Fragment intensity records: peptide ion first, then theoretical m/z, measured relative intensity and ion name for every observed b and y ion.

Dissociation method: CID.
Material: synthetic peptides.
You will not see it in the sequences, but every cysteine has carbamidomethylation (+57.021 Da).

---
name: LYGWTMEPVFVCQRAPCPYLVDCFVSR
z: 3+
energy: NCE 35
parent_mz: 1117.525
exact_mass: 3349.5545
peakList:
  1537.71: 17  # y25(2+)
  1512.70: 5  # y12
  1509.20: 2  # y24(2+)
  1495.68: 1  # b24(2+)
  1416.16: 54  # y23(2+)
  1365.64: 32  # y22(2+)
  1342.13: 2  # b22(2+)
  1323.64: 3  # b11
  1300.12: 35  # y21(2+)
  1284.62: 2  # b21(2+)
  1255.61: 4  # y10
  1235.60: 100  # y20(2+)
  1224.58: 1  # b10
  1137.53: 15  # y18(2+)
  1097.01: 2  # b18(2+)
  1077.51: 4  # b9
  1064.00: 9  # y17(2+)
  1048.48: 3  # b17(2+)
  1014.47: 18  # y16(2+)
  995.50: 3  # y8
  934.45: 3  # y15(2+)
  882.41: 4  # y7
  881.39: 5  # b7
  870.42: 4  # y14(2+)
  783.35: 2  # y6
  756.85: 3  # y12(2+)
  752.34: 3  # b6
  668.32: 5  # y5
  621.30: 2  # b5
  520.26: 2  # b4

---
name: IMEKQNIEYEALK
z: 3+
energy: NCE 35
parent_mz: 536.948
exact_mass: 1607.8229
peakList:
  865.47: 1  # y7
  857.45: 2  # b7
  752.38: 30  # y6
  748.38: 38  # y12(2+)
  744.37: 8  # b6
  682.86: 100  # y11(2+)
  675.32: 5  # b11(2+)
  623.34: 14  # y5
  618.34: 6  # y10(2+)
  493.75: 8  # b8(2+)
  460.28: 2  # y4
  433.24: 2  # y7(2+)
  429.23: 9  # b7(2+)
  374.17: 2  # b3
  372.69: 3  # b6(2+)
  245.13: 7  # b2

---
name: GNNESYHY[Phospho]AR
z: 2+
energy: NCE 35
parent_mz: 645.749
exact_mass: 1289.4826
peakList:
  1119.43: 5  # y8
  1116.38: 15  # b9
  1045.34: 10  # b8
  1005.38: 6  # y7
  876.34: 100  # y6
  802.31: 26  # b7
  789.31: 49  # y5
  665.25: 3  # b6
  626.24: 74  # y4
  617.24: 11  # y9(2+)
  560.22: 71  # y8(2+)
  523.17: 2  # b8(2+)
  503.19: 13  # y7(2+)
  502.19: 9  # b5
  489.19: 45  # y3
  438.67: 6  # y6(2+)
  415.16: 12  # b4
  286.11: 4  # b3
  246.16: 10  # y2

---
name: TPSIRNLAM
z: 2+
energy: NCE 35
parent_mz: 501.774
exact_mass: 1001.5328
peakList:
  901.49: 4  # y8
  853.49: 73  # b8
  804.44: 53  # y7
  782.45: 46  # b7
  717.41: 11  # y6
  669.37: 8  # b6
  604.32: 28  # y5
  555.32: 13  # b5
  451.25: 100  # y8(2+)
  448.22: 5  # y4
  427.25: 100  # b8(2+)
  402.72: 12  # y7(2+)
  399.22: 5  # b4
  391.73: 45  # b7(2+)
  335.19: 4  # b6(2+)
  334.18: 2  # y3
  286.14: 4  # b3
  221.10: 21  # y2
  199.11: 22  # b2
  150.06: 16  # y1

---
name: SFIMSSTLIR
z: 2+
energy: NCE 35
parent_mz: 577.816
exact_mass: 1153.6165
peakList:
  980.51: 20  # b9
  920.52: 74  # y8
  867.43: 14  # b8
  807.44: 100  # y7
  754.34: 4  # b7
  676.40: 89  # y6
  653.30: 5  # b6
  589.37: 37  # y5
  566.26: 22  # b5
  534.30: 2  # y9(2+)
  502.33: 19  # y4
  479.23: 32  # b4
  460.77: 47  # y8(2+)
  401.29: 12  # y3
  348.19: 56  # b3
  288.20: 23  # y2
  235.11: 36  # b2
  175.12: 9  # y1

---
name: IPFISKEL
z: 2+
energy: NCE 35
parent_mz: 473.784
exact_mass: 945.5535
peakList:
  833.48: 12  # y7
  815.47: 2  # b7
  736.42: 20  # y6
  686.42: 4  # b6
  589.36: 8  # y5
  417.24: 100  # y7(2+)
  408.24: 7  # b7(2+)
  389.24: 1  # y3
  368.72: 6  # y6(2+)
  358.21: 6  # b3
  261.14: 2  # y2
  211.14: 5  # b2

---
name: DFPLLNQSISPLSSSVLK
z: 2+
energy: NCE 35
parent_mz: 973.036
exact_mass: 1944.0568
peakList:
  1798.96: 3  # b17
  1685.87: 3  # b16
  1586.81: 1  # b15
  1585.92: 1  # y15
  1499.77: 1  # b14
  1472.83: 8  # y14
  1412.74: 2  # b13
  1359.75: 20  # y13
  1325.71: 5  # b12
  1245.70: 9  # y12
  1117.65: 18  # y11
  1115.57: 10  # b10
  1030.61: 13  # y10
  1028.54: 19  # b9
  917.53: 69  # y9
  915.46: 14  # b8
  841.99: 100  # y16(2+)
  830.50: 32  # y8
  828.43: 7  # b7
  733.45: 1  # y7
  700.37: 4  # b6
  680.38: 1  # y13(2+)
  620.36: 8  # y6
  586.32: 9  # b5
  559.33: 2  # y11(2+)
  533.33: 4  # y5
  515.81: 1  # y10(2+)
  473.24: 4  # b4
  446.30: 2  # y4
  360.16: 2  # b3
  359.27: 2  # y3

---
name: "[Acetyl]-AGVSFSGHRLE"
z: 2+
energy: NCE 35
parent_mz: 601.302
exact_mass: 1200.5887
peakList:
  1088.55: 1  # y10
  1054.54: 3  # b10
  1031.53: 3  # y9
  941.46: 14  # b9
  932.46: 77  # y8
  845.43: 73  # y7
  785.36: 18  # b8
  698.36: 100  # y6
  648.30: 1  # b7
  611.33: 36  # y5
  591.28: 5  # b6
  554.30: 19  # y4
  544.78: 80  # y10(2+)
  527.78: 72  # b10(2+)
  516.27: 28  # y9(2+)
  504.25: 8  # b5
  471.23: 93  # b9(2+)
  466.73: 47  # y8(2+)
  423.22: 18  # y7(2+)
  417.25: 30  # y3
  393.18: 8  # b8(2+)
  357.18: 43  # b4
  349.68: 7  # y6(2+)
  306.17: 3  # y5(2+)
  270.14: 37  # b3
  261.14: 13  # y2
  171.08: 2  # b2

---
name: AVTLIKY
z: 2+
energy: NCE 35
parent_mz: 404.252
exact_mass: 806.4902
peakList:
  637.39: 100  # y5
  626.42: 82  # b6
  536.34: 11  # y4
  498.33: 47  # b5
  423.26: 18  # y3
  385.24: 16  # b4
  368.73: 5  # y6(2+)
  319.20: 13  # y5(2+)
  313.72: 16  # b6(2+)
  310.18: 8  # y2
  272.16: 8  # b3
  182.08: 71  # y1
  171.11: 29  # b2

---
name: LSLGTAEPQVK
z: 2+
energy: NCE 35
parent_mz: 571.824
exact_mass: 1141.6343
peakList:
  1029.56: 5  # y10
  996.54: 11  # b10
  942.53: 17  # y9
  897.47: 3  # b9
  829.44: 100  # y8
  772.42: 33  # y7
  672.36: 25  # b7
  671.37: 52  # y6
  600.34: 25  # y5
  543.31: 7  # b6
  515.28: 19  # y10(2+)
  472.28: 23  # b5
  471.29: 70  # y4
  415.22: 1  # y8(2+)
  386.71: 4  # y7(2+)
  371.23: 4  # b4
  314.21: 3  # b3
  246.18: 2  # y2
  201.12: 6  # b2

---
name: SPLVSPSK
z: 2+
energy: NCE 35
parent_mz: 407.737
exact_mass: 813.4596
peakList:
  727.43: 2  # y7
  668.36: 4  # b7
  630.38: 96  # y6
  517.30: 81  # y5
  484.28: 6  # b5
  418.23: 98  # y4
  397.24: 46  # b4
  364.22: 100  # y7(2+)
  331.20: 11  # y3
  315.69: 36  # y6(2+)
  298.18: 42  # b3
  234.14: 3  # y2
  185.09: 34  # b2
  147.11: 3  # y1

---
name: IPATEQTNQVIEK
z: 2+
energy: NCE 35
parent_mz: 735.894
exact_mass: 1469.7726
peakList:
  1357.70: 3  # y12
  1324.67: 4  # b12
  1260.64: 14  # y11
  1195.63: 9  # b11
  1189.61: 16  # y10
  1088.56: 14  # y9
  1082.55: 14  # b10
  983.48: 6  # b9
  959.52: 16  # y8
  855.42: 2  # b8
  831.46: 15  # y7
  730.41: 3  # y6
  679.35: 100  # y12(2+)
  640.33: 5  # b6
  630.83: 2  # y11(2+)
  616.37: 3  # y5
  595.31: 2  # y10(2+)
  512.27: 4  # b5
  488.31: 9  # y4
  389.24: 9  # y3
  383.23: 2  # b4
  282.18: 2  # b3
  276.16: 5  # y2

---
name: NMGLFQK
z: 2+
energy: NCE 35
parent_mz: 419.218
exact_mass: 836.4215
peakList:
  723.39: 2  # y6
  691.32: 4  # b6
  592.35: 100  # y5
  535.32: 5  # y4
  362.20: 11  # y6(2+)
  303.11: 5  # b3
  246.09: 27  # b2
  147.11: 4  # y1

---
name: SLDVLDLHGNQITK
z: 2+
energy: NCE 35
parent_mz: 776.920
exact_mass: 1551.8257
peakList:
  1406.73: 13  # b13
  1352.72: 7  # y12
  1305.68: 37  # b12
  1237.69: 6  # y11
  1192.60: 18  # b11
  1138.62: 54  # y10
  1064.54: 9  # b10
  1025.54: 78  # y9
  950.49: 10  # b9
  910.51: 61  # y8
  893.47: 51  # b8
  797.43: 86  # y7
  756.41: 16  # b7
  733.40: 8  # y13(2+)
  703.87: 13  # b13(2+)
  676.86: 54  # y12(2+)
  660.37: 100  # y6
  653.34: 3  # b12(2+)
  643.33: 24  # b6
  619.35: 45  # y11(2+)
  603.35: 12  # y5
  596.80: 6  # b11(2+)
  569.81: 17  # y10(2+)
  532.77: 3  # b10(2+)
  528.30: 11  # b5
  513.27: 6  # y9(2+)
  489.30: 4  # y4
  475.75: 1  # b9(2+)
  455.76: 5  # y8(2+)
  447.24: 2  # b8(2+)
  415.22: 16  # b4
  399.22: 4  # y7(2+)
  361.24: 6  # y3
  316.15: 25  # b3
  248.16: 6  # y2